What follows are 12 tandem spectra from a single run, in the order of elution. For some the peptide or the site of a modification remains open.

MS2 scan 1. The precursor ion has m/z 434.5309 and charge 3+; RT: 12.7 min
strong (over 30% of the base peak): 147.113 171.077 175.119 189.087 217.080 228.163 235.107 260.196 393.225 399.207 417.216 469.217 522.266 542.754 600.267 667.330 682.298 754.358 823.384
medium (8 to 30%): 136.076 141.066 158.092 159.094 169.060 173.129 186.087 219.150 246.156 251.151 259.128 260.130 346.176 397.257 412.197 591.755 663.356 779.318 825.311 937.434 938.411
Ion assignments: y1 at 147.113, a2 at 189.087, b2 at 217.080, y2 at 260.196, y3 at 397.257, y6^2 at 412.197, y7^2 at 469.217, y8^2 at 542.754, y9-17^2 at 591.755, y9^2 at 600.267, y5 at 663.356, y6 at 823.384, y7 at 937.434
Top candidate: TDFNC(+57.02)HEHLK as its M+1 isotope
Assignment confidence: almost certain
Explained intensity: 34% | Bonds covered: 8 of 9 | Protein's organism: Equus caballus

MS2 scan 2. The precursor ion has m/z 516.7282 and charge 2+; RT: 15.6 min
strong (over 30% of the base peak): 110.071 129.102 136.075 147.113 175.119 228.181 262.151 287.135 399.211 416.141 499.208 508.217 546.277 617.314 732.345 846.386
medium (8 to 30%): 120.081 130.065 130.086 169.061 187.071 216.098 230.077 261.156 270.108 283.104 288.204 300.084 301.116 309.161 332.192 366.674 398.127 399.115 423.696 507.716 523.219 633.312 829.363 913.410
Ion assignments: imm(H) at 110.071, imm(F) at 120.081, b2-18 at 169.061, y1 at 175.119, b2 at 187.071, internal ND at 230.077, y2 at 262.151, b3-18 at 283.104, b3 at 301.116, y5^2 at 309.161, y6^2 at 366.674, b4-18 at 398.127, b4-17 at 399.115, y3 at 399.211, b4 at 416.141, y7^2 at 423.696, precursor-17^2 at 508.217, y4 at 546.277, y5 at 617.314, y6 at 732.345, y7-17 at 829.363, y7 at 846.386
Top candidate: (+27.99)-ASNDAFHSR
Assignment confidence: highly likely
Precursor error: -0.2 ppm | Explained intensity: 63% | Bonds covered: 7 of 8 | Protein's organism: Equus caballus

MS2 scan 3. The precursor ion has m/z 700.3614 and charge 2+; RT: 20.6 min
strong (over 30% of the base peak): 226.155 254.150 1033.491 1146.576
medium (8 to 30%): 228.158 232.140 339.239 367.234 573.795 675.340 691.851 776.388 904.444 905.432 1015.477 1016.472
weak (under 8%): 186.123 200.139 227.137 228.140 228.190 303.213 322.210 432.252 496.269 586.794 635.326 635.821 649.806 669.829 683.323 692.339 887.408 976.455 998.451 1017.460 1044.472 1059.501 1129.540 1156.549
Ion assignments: a2 at 226.155, b2 at 254.150, y2 at 303.213, a3 at 339.239, b3 at 367.234, y3 at 432.252, b4 at 496.269, y9^2 at 573.795, y5 at 675.340, precursor-17^2 at 691.851, y6 at 776.388, y7-17 at 887.408, y7 at 904.444, y8-18 at 1015.477, y8-17 at 1016.472, y8 at 1033.491, y9-17 at 1129.540, y9 at 1146.576
Top candidate: (+26.02)-NLIEQTNEERK
Assignment confidence: more likely than not

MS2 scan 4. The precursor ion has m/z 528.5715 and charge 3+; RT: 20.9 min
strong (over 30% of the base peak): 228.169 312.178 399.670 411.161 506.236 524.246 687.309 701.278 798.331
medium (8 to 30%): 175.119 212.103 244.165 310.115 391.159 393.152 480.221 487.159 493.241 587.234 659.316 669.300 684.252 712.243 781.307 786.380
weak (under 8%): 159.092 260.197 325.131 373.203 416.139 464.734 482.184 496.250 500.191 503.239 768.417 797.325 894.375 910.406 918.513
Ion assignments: y1 at 175.119, internal PN at 212.103, b3 at 310.115, y2 at 312.178, y6-17^2 at 391.159, b4-18 at 393.152, y6^2 at 399.670, b4 at 411.161, internal PNC(+57.02)D at 487.159, a5 at 496.250, b5-18 at 506.236, b5 at 524.246, y4 at 587.234, a6 at 659.316, b6-18 at 669.300, y5-17 at 684.252, b6 at 687.309, y5 at 701.278, y6-17 at 781.307, b7 at 786.380, y6 at 798.331
Top candidate: (+27.99)-GSHTLYVPNC(+57.02)DHR
Assignment confidence: highly likely
Precursor error: -1.3 ppm | Explained intensity: 78% | Bonds covered: 9 of 12

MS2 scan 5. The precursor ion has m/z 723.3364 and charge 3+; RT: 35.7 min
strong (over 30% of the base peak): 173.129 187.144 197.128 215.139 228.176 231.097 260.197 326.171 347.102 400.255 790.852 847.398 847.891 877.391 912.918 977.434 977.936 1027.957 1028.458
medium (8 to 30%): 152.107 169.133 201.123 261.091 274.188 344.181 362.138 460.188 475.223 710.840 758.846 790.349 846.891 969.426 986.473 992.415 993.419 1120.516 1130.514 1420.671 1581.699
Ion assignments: a2 at 187.144, b2-18 at 197.128, b2 at 215.139, y2 at 260.197, b3-18 at 326.171, b3 at 344.181, internal C(+57.02)GE at 347.102, internal TEM at 362.138, internal IC(+57.02)GE at 460.188, b4 at 475.223, y13^2 at 790.349, y13^2 isotope at 790.852, y14^2 at 846.891, y14^2 isotope at 847.398, y7 at 877.391, y8 at 992.415, y8 isotope at 993.419, y9 at 1120.516
Top candidate: LTEMIC(+57.02)GELKDPC(+57.02)NMDLK as its M+1 isotope
Assignment confidence: highly likely
Explained intensity: 50% | Bonds covered: 8 of 17 | Protein's organism: Equus caballus

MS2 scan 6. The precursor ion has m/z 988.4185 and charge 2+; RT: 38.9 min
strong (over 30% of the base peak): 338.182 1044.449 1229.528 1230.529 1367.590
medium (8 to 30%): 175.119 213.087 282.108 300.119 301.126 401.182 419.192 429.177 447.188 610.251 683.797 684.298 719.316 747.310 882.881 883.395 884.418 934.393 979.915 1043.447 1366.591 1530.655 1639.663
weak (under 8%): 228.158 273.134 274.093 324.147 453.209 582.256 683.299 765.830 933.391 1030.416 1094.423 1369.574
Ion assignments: y1 at 175.119, b2 at 213.087, b3-18 at 282.108, b3 at 300.119, internal HW at 324.147, y2 at 338.182, a4 at 419.192, b4-18 at 429.177, b4 at 447.188, y3 at 453.209, y4 at 582.256, b5 at 610.251, y5 at 683.299, y10^2 at 683.797, a6 at 719.316, b6 at 747.310, b7 at 933.391, y8 at 1043.447, y8 isotope at 1044.449, y9 at 1229.528, y10 at 1366.591
Top candidate: (+26.02)-ADSFYHWC(+57.02)SLTEDYR
Assignment confidence: highly likely
Precursor error: +0.9 ppm | Explained intensity: 59% | Bonds covered: 11 of 14 | Protein's organism: Equus caballus

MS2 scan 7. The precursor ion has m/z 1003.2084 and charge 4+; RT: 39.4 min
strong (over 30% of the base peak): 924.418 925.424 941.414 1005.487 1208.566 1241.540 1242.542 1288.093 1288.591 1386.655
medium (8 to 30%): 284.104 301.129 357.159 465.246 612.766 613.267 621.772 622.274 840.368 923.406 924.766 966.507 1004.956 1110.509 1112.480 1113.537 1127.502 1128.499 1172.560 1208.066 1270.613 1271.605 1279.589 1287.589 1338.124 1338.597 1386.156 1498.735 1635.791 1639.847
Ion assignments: internal PVC(+57.02) at 357.159, b4 at 465.246, b10-17^2 at 612.766, b10-17^2 isotope at 613.267, b7 at 840.368, b8-18 at 923.406, b8 at 941.414, b9 at 1127.502, b9 isotope at 1128.499, b10 at 1241.540, b31^3 at 1288.591, b11 at 1338.597
Top candidate: DVLHC(+57.02)TNTWNPVC(+57.02)ATDDITYHNIC(+57.02)TFC(+57.02)QQK(+57.02)LK
Assignment confidence: less likely
Also possible: DVLHC(+57.02)TNTWNPVC(+57.02)ATDDITYH(+57.02)NIC(+57.02)TFC(+57.02)QQKLK, less likely
Localization is not certain.

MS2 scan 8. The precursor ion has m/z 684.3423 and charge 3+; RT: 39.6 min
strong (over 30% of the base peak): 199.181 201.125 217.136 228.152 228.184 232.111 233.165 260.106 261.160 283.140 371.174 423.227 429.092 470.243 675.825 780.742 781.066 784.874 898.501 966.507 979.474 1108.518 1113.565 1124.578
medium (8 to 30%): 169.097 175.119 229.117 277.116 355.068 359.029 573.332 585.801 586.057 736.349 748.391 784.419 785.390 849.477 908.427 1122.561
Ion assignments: b3 at 283.140, y3 at 423.227, y11^2 at 736.349, y6 at 784.419, y12^2 at 784.874
Top candidate: PGQVTPHC(+57.02)NYLTFIFEK
Assignment confidence: about even

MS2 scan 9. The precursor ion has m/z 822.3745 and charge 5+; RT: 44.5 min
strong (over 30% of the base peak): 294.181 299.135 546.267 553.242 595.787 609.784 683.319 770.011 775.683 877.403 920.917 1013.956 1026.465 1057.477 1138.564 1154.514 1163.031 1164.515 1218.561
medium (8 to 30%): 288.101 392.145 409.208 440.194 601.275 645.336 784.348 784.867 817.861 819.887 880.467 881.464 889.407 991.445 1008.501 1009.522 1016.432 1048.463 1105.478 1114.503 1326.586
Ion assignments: y2 at 294.181, internal PNS at 299.135, y3 at 409.208, y4 at 546.267, b10^2 at 553.242, b11-17^2 at 601.275, b11^2 at 609.784, b6 at 645.336, b12^2 at 683.319, y19^3 at 775.683, y13^2 at 819.887, y14^2 at 877.403, y7 at 889.407, y15^2 at 920.917, y16^2 at 1013.956, y8 at 1026.465, y17-18^2 at 1048.463, y17^2 at 1057.477, b10 at 1105.478, y18^2 at 1114.503, y19-17^2 at 1154.514, b11 at 1218.561, y10 at 1326.586
Top candidate: AVGTMK(+57.02)C(+57.02)GENLFMSSIPNSWSDAIQNWHDEVHDFK
Assignment confidence: more likely than not
Also possible: AVGTMKC(+57.02)GE(+57.02)NLFMSSIPNSWSDAIQNWHDEVHDFK, less likely
Localization is not certain.

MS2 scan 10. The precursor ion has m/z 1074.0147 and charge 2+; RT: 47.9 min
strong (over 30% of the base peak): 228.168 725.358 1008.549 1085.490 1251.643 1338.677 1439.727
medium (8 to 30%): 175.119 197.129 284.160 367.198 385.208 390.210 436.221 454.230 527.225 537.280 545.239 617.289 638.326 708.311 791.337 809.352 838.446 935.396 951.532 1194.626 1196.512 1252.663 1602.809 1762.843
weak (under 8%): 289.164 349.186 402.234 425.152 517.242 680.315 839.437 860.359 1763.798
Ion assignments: y1 at 175.119, b2 at 197.129, b3 at 284.160, y2 at 289.164, b4-18 at 367.198, b4 at 385.208, y3 at 390.210, internal TC(+57.02)Y at 425.152, a5 at 517.242, b5-18 at 527.225, y4 at 537.280, b5 at 545.239, y5 at 638.326, b6 at 708.311, y6 at 725.358, b7-18 at 791.337, b7 at 809.352, y7 at 838.446, b9-18 at 935.396, y8 at 951.532, y9 at 1008.549, y10 at 1194.626, b11 at 1196.512, y11 at 1251.643, y12 at 1338.677, y13 at 1439.727, y14 at 1602.809, y15 at 1762.843
Top candidate: (+26.02)-LGSTC(+57.02)YTSGWGLISTFTNR
Assignment confidence: highly likely
Precursor error: -0.2 ppm | Explained intensity: 71% | Bonds covered: 17 of 18 | Protein's organism: Equus caballus

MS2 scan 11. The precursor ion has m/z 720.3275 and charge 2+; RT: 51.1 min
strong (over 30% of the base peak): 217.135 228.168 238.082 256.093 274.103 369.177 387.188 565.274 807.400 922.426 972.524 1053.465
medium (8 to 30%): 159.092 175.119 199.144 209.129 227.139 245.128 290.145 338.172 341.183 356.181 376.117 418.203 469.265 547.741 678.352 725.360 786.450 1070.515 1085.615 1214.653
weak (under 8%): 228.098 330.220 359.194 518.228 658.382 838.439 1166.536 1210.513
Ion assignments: y1 at 175.119, b3-18 at 256.093, b3 at 274.103, y2 at 290.145, a4 at 359.194, b4-18 at 369.177, internal MDE at 376.117, b4 at 387.188, y3 at 418.203, b5 at 518.228, y4 at 565.274, y5 at 678.352, y6 at 807.400, y7 at 922.426, y8 at 1053.465, y9 at 1166.536
Top candidate: (+27.99)-ASSIMDELFQDR
Assignment confidence: highly likely
Precursor error: +0.4 ppm | Explained intensity: 55% | Bonds covered: 9 of 11 | Protein's organism: Equus caballus

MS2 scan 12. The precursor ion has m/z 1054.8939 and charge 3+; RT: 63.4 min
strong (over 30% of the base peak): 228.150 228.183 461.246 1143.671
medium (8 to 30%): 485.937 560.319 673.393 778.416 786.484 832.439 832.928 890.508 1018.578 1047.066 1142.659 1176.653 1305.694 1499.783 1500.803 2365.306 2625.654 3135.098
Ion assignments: y5 at 461.246, y6 at 560.319, y7 at 673.393, y8 at 786.484, b9 at 890.508, b10 at 1018.578, y11 at 1142.659, y11 isotope at 1143.671, b12 at 1176.653, y14 at 1499.783
Top candidate: VPGPVQQALQSAQMNLDEIEQVILVGGATR as its M+1 isotope
Assignment confidence: highly likely
Explained intensity: 45% | Bonds covered: 9 of 29 | Protein's organism: Equus caballus

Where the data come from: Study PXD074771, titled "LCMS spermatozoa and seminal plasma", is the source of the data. The analysed material came from Equus caballus. Paired proteomic comparison of seminal plasma and spermatozoa fractions obtained from the same ejaculates of adult stallions. The aim is to compare abundance-based functional specialization between the two semen compartments. The sample was digested using trypsin. MS/MS on Q Exactive HF, fragmentation by HCD.